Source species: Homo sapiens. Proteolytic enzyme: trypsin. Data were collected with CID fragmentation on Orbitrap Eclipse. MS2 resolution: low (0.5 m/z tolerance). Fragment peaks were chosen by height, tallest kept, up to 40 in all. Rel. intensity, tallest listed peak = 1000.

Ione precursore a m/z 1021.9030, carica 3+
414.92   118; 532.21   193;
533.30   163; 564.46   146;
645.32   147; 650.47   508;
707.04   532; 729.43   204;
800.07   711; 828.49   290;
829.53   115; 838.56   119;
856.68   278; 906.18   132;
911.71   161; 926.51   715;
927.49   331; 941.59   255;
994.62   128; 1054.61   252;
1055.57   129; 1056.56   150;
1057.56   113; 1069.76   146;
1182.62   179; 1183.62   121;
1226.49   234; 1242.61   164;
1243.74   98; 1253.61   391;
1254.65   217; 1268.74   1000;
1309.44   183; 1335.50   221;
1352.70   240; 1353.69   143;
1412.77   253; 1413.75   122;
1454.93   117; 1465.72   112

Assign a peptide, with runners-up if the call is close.
(tmtpro)-DIPVVIDADGLWLVAQQPALIHGYR [99%]

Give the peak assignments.
532.21,y4
564.46,b8^2
645.32,y5
650.47,b10^2
707.04,b11^2
729.43,b4
800.07,b12^2
828.49,b5
856.68,b13^2
906.18,b14^2
911.71,y16^2
926.51,y8
927.49,y8 M+1
941.59,b6
1054.61,y9
1055.57,y9 M+1
1056.56,b7
1057.56,b7 M+1
1069.76,b17^2
1182.62,y10
1183.62,y10 M+1
1242.61,b9
1243.74,b9 M+1
1253.61,y11
1254.65,y11 M+1
1335.50,b22^2
1352.70,y12
1353.69,y12 M+1
1412.77,b11
1413.75,b11 M+1
1465.72,y13

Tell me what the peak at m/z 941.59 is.
The ion at m/z 941.59 is b6, corresponding to the first 6 residues (DIPVVI), charge 1+.

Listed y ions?
y4, y5, y8, y9, y10, y11, y12, y13 and y16.

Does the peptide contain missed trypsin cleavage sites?
No, none.